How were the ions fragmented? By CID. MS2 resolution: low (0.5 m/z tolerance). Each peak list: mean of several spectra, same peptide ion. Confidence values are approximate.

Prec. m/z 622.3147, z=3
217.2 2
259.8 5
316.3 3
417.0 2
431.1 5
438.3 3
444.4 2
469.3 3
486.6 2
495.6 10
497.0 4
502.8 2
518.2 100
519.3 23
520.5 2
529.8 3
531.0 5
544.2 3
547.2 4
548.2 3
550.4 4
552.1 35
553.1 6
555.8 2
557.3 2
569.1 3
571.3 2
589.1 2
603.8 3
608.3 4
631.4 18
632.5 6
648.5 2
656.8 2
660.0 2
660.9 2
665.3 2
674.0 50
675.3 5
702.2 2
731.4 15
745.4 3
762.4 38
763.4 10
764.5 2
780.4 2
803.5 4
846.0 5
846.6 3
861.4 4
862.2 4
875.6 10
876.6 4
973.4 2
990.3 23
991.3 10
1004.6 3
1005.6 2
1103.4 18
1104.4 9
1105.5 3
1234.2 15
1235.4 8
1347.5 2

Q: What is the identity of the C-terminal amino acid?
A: R = arginine.

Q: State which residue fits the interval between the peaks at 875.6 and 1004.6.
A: With a residue mass of 129.0, glutamate (E) matches the gap of 129.0.

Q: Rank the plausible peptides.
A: NDM[Oxidation]GLTNVEIMIPFVR
Confidence: 99%

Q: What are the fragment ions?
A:
- y5^2, 316.3
- b4-17, 417.0
- b8^2, 431.1
- y7^2, 438.3
- b9^2, 495.6
- y8^2, 502.8
- y4, 518.2
- y4 isotope, 519.3
- b5, 547.2
- b10^2 or y9^2, 552.1
- y5, 631.4
- y5 isotope, 632.5
- y11^2, 660.0
- b12^2, 674.0
- y6, 762.4
- y6 isotope, 763.4
- b15^2, 846.0
- b8, 861.4
- y7, 875.6
- y7 isotope, 876.6
- b9, 990.3
- b9 isotope, 991.3
- y8, 1004.6
- y8 isotope, 1005.6
- b10 or y9, 1103.4
- b11, 1234.2
- b12, 1347.5

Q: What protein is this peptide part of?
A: Phosphoenolpyruvate synthase (ppsA, P23538), residues 634 to 649.

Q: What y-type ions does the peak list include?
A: y4, y5, y6, y7, y8 and y11.